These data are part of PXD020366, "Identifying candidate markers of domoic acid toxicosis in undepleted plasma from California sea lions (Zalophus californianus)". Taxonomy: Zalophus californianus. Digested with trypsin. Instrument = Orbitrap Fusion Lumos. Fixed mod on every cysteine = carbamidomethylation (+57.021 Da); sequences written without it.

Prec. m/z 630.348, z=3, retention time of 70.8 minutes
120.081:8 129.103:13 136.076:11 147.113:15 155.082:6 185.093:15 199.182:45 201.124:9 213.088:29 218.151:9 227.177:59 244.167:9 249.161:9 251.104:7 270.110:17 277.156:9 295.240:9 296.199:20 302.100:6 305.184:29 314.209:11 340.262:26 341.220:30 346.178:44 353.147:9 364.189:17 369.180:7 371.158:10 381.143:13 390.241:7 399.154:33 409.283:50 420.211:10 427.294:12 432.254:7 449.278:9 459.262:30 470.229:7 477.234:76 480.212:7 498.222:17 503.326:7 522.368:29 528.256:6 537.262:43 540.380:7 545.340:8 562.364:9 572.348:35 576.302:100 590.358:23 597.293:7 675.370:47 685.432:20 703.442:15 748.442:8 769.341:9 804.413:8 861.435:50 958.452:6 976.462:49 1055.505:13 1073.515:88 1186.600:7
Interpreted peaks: 129.10 is y1-H2O, 136.08 is imm(Y), 147.11 is y1, 185.09 is int(PD-CO), 199.18 is a2, 201.12 is y2-NH3, 213.09 is int(PD), 218.15 is y2, 227.18 is b2, 249.16 is int(IY-CO), 251.10 is int(YS), 270.11 is int(PDG), 277.16 is int(IY), 296.20 is int(SIL-H2O), 302.10 is int(DGE), 305.18 is y3, 314.21 is int(SIL), 340.26 is b3, 346.18 is int(IYS-H2O), 364.19 is int(IYS), 390.24 is int(LIY), 399.15 is int(PDGE), 420.21 is y4, 477.23 is y5, 498.22 is int(PDGEV), 503.33 is b4, 528.26 is y11-H2O++, 537.26 is y11++, 562.36 is a5, 572.35 is b5-H2O, 576.30 is y6, 590.36 is b5, 597.29 is int(PDGEVV), 675.37 is y7, 685.43 is b6-H2O, 703.44 is b6, 804.41 is y8, 861.44 is y9, 958.45 is y10-H2O, 976.46 is y10, 1055.51 is y11-H2O, 1073.52 is y11, 1186.60 is y12
Top candidate: LLIYSILPDGEVVGDSAK
Posterior probability: 99%
Could also be: -
Calculated monoisotopic mass: 1888.0193 Da
Share of listed intensity explained: 79%
Bond coverage: 16 of 17
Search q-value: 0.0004
From protein: Alpha-2-macroglobulin (LOC113922167, A0A6J2D0A8)
Protein positions: 540-557
Species: Zalophus californianus